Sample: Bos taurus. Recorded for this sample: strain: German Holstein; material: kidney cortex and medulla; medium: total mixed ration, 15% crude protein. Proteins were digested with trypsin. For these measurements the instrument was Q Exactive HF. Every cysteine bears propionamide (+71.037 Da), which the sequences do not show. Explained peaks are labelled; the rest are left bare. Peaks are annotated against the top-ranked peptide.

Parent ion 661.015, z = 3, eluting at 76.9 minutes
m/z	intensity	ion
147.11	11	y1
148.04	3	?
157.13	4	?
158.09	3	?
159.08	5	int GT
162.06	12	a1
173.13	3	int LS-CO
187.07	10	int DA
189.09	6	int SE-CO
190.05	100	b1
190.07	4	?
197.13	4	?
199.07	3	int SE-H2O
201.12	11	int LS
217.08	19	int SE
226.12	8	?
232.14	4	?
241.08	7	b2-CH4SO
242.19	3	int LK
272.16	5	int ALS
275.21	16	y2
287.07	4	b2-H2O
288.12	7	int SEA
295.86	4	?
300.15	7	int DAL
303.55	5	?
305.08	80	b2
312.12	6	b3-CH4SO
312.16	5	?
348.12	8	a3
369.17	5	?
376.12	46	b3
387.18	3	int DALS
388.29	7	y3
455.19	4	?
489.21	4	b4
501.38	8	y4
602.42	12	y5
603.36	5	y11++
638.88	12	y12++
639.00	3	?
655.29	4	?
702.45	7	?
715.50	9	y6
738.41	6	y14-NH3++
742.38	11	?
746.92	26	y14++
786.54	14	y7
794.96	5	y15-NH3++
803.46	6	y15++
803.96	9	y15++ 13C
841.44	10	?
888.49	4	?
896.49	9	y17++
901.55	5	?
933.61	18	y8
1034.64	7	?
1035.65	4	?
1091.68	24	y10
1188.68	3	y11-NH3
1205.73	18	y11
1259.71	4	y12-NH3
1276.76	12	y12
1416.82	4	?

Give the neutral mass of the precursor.
Computed: 1980.023 Da. Method: (m/z − 1.00728) × 3.

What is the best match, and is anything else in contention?
(ac)-M(ox)DALSEANGTFALTLLKK
Probability: 0.99
Could also be: n/a